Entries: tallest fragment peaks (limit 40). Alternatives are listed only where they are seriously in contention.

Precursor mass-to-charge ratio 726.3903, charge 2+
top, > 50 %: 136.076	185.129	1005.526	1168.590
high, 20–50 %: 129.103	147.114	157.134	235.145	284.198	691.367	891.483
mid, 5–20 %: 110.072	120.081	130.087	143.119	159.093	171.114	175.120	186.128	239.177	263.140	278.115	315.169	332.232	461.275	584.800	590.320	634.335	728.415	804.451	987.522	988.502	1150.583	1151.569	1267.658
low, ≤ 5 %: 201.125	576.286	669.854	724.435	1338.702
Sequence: LAVYNSLTEEGKK (confidence 0.99)
Error: -0.5 ppm; Intensity explained: 89%; Cleavages seen: 11 of 12; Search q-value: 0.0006; Measured neutral mass: 1450.766 Da; Specificity: one end was not made by the enzyme; Order not fixed by the main ion series: G11-K12
Fragment matches:
- 147.114: y1
- 332.232: y3
- 461.275: y4
- 590.320: y5
- 691.367: y6
- 804.451: y7
- 891.483: y8
- 1005.526: y9
- 1168.590: y10
- 584.800: y10 2+
- 1267.658: y11
- 634.335: y11 2+
- 1338.702: y12
- 669.854: y12 2+
- 185.129: b2
- 284.198: b3
- 129.103: y1-H2O
- 130.087: y1-NH3
- 987.522: y9-H2O
- 988.502: y9-NH3
- 1150.583: y10-H2O
- 1151.569: y10-NH3
- 576.286: y10-NH3 2+
- 157.134: a2
- 143.119: int AV-CO
- 171.114: int AV
- 201.125: int SL
- 235.145: int VY-CO
- 263.140: int VY
- 278.115: int YN
- 315.169: int NSL
- 136.076: imm Y

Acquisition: Proteins were cut into peptides with trypsin. The spectra were recorded with HCD fragmentation.